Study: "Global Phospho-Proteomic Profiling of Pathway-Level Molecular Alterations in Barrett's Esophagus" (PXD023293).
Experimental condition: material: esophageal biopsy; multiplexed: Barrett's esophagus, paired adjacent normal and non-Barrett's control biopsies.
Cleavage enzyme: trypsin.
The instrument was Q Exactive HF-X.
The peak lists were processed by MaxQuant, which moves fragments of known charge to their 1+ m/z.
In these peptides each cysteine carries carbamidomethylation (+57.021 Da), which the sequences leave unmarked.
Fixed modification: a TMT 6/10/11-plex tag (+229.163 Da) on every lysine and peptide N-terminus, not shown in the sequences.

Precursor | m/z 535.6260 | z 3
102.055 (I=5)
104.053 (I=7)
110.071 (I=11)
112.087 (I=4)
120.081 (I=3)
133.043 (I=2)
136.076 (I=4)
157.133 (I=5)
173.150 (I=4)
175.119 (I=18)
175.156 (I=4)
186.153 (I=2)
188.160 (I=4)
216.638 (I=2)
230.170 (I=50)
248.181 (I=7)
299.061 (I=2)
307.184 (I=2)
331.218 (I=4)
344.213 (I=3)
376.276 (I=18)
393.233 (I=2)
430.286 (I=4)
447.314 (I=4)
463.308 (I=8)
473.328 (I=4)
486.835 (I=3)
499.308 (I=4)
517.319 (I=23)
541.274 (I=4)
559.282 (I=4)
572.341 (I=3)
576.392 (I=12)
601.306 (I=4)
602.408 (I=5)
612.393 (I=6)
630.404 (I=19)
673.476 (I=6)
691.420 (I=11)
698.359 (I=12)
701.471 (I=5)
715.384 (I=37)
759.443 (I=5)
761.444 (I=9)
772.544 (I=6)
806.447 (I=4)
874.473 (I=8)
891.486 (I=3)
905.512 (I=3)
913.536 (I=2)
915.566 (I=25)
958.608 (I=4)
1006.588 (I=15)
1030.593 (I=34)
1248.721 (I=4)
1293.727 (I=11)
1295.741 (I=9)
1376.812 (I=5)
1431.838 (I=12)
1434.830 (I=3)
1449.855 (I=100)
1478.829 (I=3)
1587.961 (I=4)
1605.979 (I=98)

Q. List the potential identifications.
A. TVSIMEPGETRR, 0.99

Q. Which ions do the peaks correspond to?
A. y1 +R 175.119, y3^2+ +TR 216.638, y6 +PGE 715.384, b1 +T 331.218, b2 +V 430.286, b3 +S 517.319, b4 +I 630.404, b5 +M 761.444, y5-17 601.306, y6-17 698.359, b3-18 499.308, b4-18 612.393, a4 602.408, internal-PGETR 541.274, imm. E 102.055, imm. M 104.053, imm. R-17 112.087, cleaved tag 230.170

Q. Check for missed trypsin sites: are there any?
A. 1, after R11.

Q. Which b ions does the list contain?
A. b1, b2, b3, b4 and b5.